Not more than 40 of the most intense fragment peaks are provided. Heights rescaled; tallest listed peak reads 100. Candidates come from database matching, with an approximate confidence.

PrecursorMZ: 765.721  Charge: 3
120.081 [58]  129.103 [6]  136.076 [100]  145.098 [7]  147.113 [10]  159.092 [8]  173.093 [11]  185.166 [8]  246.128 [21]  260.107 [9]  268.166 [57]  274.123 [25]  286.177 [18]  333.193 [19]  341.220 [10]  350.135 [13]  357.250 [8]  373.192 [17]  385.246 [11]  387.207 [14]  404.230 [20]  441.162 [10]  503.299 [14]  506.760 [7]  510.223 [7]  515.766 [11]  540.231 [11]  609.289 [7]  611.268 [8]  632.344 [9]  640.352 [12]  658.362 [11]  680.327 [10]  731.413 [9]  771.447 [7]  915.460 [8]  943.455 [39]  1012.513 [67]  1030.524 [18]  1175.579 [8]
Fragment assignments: none made
Candidate: not identified

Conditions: Sample origin: Homo sapiens. The peptides result from digestion with trypsin. Spectra from Q Exactive, fragmentation method HCD.